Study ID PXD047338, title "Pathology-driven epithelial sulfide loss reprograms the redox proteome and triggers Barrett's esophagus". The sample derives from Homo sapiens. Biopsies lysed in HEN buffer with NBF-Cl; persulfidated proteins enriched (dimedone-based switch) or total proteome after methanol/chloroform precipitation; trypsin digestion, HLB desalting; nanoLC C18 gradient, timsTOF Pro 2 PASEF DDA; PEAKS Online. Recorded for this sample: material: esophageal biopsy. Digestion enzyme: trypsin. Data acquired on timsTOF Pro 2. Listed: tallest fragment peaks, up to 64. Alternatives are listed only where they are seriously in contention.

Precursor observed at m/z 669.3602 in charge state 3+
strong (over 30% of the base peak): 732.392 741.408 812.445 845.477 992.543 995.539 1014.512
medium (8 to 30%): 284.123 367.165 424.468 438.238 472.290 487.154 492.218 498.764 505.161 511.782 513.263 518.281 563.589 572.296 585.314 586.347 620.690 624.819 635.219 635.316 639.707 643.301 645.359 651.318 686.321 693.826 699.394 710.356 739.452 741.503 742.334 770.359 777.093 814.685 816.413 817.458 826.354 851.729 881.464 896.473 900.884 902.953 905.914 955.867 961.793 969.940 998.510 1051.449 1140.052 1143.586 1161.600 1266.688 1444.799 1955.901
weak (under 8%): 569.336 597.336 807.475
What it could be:
#1 KEDLVFIFW(ox)APESAPLK, 40%
Observed mass: 2005.059 Da
Annotated peaks: 741.408 y7+, 812.445 y8+, 1014.512 y9+, 1161.600 y10+, 817.458 y14++, 585.314 b5+, 732.392 b6+, 845.477 b7+, 992.543 b8+, 498.764 y9-H2O++, 1143.586 y10-H2O+, 572.296 y10-H2O++, 624.819 b10-NH3++, 816.413 b14-H2O++